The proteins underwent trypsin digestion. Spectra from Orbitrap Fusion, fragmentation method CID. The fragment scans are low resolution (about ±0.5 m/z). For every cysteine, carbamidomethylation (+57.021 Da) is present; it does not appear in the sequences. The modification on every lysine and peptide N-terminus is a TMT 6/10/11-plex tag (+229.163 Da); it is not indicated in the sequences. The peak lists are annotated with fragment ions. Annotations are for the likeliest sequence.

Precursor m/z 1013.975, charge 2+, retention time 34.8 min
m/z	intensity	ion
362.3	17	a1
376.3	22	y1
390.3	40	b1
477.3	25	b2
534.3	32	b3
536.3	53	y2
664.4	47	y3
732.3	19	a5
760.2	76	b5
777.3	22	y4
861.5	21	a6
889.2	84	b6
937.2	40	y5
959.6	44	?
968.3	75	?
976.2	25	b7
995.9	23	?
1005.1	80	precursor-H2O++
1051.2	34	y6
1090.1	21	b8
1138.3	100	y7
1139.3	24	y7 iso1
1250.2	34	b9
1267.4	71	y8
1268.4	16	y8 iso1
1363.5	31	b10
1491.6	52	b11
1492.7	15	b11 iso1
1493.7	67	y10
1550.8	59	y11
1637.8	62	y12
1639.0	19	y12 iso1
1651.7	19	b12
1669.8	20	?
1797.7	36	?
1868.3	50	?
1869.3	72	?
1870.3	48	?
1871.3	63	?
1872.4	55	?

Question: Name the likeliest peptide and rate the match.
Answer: CSGPEESNCLQCK (near certain)